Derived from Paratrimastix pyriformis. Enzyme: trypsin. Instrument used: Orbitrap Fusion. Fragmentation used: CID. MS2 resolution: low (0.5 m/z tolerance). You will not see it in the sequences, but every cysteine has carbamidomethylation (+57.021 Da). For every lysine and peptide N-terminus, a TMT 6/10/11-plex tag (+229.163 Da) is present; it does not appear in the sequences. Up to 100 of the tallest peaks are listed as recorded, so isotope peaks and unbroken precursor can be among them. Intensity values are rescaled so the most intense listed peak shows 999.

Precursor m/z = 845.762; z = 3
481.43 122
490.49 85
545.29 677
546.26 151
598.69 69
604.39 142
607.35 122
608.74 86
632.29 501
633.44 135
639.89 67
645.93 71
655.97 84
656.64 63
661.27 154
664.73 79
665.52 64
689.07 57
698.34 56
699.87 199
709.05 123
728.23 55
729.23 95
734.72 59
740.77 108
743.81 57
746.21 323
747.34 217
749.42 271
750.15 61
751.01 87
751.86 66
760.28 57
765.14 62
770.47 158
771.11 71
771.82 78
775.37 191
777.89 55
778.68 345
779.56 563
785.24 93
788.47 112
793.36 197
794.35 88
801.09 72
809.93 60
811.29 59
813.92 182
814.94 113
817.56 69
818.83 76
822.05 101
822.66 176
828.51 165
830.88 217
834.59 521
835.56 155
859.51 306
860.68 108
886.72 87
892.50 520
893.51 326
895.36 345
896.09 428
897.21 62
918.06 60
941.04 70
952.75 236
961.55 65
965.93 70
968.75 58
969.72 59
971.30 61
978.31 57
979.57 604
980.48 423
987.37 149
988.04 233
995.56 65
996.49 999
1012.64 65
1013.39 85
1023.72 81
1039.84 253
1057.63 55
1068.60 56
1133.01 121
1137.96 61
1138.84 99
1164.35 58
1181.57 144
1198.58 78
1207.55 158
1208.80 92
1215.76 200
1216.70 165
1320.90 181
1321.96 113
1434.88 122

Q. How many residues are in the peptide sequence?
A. Length: 19 residues.

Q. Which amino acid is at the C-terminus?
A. Arginine, written R.

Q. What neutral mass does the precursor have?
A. First m/z − 1.00728, then × 3: 2534.264 Da.

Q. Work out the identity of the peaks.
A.
545.29,y4
632.29,y5 +S
746.21,y6 +N
859.51,y7 +L
987.37,y8 +Q
1215.76,y10 +NN
608.74,y10²⁺
778.68,y13²⁺ +PMI
822.66,y14²⁺ +S
607.35,b3 +VDY
793.36,b4 +W
892.50,b5 +V
979.57,b6 +S
1207.55,b8 +PM
1320.90,b9 +I
661.27,b9²⁺
1434.88,b10 +N
895.36,b13²⁺ +NQL
952.75,b14²⁺ +N
996.49,b15²⁺ +S
1181.57,b18²⁺ +PWS
961.55,b6-H2O
709.05,b10-H2O²⁺
775.37,b4-H2O or b11²⁺
546.26,y4+i
633.44,y5+i
794.35,b4+i
860.68,y7+i
893.51,b5+i
980.48,b6+i
1216.70,y10+i
1321.96,b9+i

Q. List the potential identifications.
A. VDYWVSPMINNQLNSPWSR - 0.99

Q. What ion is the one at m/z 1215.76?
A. m/z 1215.76, ion y10, the last 10 residues (NNQLNSPWSR), charge 1+.

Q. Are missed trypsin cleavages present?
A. Zero missed sites.

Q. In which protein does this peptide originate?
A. DnaJ subfamily B member 14 (PAPYR_2472, A0ABQ8UPD2), residues 245 to 263.

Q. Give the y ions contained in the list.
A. y4, y5, y6, y7, y8, y10, y13 and y14.